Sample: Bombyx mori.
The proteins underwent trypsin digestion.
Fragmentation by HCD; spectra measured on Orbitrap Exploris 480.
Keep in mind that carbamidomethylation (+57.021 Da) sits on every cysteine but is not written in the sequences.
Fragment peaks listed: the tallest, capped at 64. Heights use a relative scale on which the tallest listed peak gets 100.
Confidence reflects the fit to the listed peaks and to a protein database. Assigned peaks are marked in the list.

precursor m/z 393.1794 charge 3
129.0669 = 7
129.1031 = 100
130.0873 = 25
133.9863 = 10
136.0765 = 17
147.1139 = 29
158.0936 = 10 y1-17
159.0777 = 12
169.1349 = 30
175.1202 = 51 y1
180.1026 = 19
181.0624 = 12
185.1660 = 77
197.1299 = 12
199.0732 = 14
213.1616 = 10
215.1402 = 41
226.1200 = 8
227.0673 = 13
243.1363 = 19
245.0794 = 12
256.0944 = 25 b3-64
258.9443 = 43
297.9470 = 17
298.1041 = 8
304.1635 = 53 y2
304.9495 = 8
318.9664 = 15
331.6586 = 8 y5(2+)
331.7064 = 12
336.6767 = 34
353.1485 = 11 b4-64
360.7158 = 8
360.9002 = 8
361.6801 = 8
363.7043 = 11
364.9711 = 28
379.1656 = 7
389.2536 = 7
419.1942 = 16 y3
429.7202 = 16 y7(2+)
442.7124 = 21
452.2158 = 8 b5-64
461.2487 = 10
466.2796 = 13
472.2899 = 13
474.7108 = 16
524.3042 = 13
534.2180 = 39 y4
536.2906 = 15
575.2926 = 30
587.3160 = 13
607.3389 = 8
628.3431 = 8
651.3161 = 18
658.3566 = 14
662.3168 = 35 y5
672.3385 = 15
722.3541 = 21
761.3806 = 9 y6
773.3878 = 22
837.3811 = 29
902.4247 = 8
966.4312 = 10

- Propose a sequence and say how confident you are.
  M[Oxidation]GDPVKDDER (almost certain, 99%)
Apparently also in the isolation window: VLEDADM[Oxidation]NKK, charge 3, m/z 393.53; its peaks: y1 147.11, b2 213.16, y3 389.25, y4 536.29, y5 651.32, y6 722.35, y7 837.38, y8 966.43